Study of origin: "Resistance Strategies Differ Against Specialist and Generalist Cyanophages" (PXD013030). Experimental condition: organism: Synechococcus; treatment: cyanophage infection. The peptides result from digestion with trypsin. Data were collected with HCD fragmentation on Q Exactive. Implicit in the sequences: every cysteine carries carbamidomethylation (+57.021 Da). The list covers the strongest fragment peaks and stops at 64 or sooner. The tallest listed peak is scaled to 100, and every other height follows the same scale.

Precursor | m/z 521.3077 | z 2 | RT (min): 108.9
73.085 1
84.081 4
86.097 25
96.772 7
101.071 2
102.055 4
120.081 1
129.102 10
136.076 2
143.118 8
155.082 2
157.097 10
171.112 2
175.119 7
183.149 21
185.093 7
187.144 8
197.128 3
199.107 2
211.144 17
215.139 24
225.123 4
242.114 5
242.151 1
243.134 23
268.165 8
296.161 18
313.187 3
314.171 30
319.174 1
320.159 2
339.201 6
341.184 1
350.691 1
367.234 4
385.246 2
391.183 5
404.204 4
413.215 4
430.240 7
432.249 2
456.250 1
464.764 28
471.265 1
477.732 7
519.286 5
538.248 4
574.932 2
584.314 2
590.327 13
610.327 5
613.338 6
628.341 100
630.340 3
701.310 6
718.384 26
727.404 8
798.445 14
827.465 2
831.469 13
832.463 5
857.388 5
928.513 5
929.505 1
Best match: IPIQASIGSR - likely, 65% / IPLQASIGSR - long shot, 30%
Mass alone cannot separate the I and L versions.
Peak labels (top candidate): 86.097 = imm L/I | 101.071 = imm Q | 175.119 = y1 | 183.149 = a2 | 211.144 = b2 | 313.187 = internal IQA | 319.174 = y3 | 339.201 = internal PIQ | 350.691 = y7-H2O++ | 456.250 = y9-NH3++ | 464.764 = y9++ | 519.286 = y5 | 590.327 = y6 | 718.384 = y7 | 831.469 = y8 | 928.513 = y9